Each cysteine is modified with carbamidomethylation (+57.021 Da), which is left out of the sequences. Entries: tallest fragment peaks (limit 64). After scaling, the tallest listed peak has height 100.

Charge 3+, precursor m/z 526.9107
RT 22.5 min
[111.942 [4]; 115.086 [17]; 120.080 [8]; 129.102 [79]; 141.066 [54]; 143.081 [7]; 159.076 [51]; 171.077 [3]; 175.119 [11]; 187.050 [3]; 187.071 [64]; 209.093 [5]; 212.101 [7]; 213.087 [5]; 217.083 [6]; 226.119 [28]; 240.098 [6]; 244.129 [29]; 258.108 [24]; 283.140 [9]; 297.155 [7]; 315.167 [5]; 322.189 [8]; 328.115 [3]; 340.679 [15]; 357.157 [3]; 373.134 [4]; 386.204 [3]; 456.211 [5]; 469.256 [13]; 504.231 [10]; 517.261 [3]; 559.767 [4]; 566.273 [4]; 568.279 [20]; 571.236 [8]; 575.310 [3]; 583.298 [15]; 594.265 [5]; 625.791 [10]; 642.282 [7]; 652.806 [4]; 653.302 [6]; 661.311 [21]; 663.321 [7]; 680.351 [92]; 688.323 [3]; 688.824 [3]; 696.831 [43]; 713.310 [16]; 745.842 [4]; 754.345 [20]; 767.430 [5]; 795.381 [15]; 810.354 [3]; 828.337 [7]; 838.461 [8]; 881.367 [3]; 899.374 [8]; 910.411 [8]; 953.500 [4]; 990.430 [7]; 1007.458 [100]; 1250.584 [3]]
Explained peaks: {"175.119": "y1 +R", "322.189": "y2 +F", "469.256": "y3 +F", "583.298": "y4 +N", "680.351": "y5 +P", "340.679": "y5++", "795.381": "y6 +D", "910.411": "y7 +D", "1007.458": "y8 +P", "504.231": "y8++", "568.279": "y9++ +K", "1250.584": "y10 +D", "625.791": "y10++", "661.311": "y11++ +A", "696.831": "y12++ +A", "754.345": "y13++ +D", "187.071": "b2 +AD", "258.108": "b3 +A", "899.374": "b9", "566.273": "y4-NH3", "663.321": "y5-NH3", "990.430": "y8-NH3", "559.767": "y9-NH3++", "688.323": "y12-NH3++", "240.098": "b3-H2O", "881.367": "b9-H2O", "159.076": "a2", "115.086": "int(AA-CO)", "143.081": "int(AA)", "212.101": "int(PN)", "213.087": "int(PD)", "244.129": "int(DK)", "315.167": "int(ADK)", "328.115": "int(PDD)", "373.134": "int(DAAD)", "386.204": "int(AADK)", "456.211": "int(DKPD)", "120.080": "imm F", "688.824": "y12-NH3++ M+1"}
Assignment: ADAADKPDDPNFFR, probability 99%
Mods: none
Formula: C69H99N19O24
Theoretical neutral mass: 1577.7110 Da
Mass error: -0.5 ppm
Intensity explained: 71%
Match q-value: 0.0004
Specificity: one end was not made by the enzyme
Stretches of unproven order: none

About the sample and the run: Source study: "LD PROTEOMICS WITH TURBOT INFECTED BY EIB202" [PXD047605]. Sample source (organism): Scophthalmus maximus. The sample: material: liver lipid droplets; time: 48 hours post-injection; treatment: PBS injection (control). Digestion was done with trypsin. MS2 spectra: HCD, acquired on Q Exactive HF.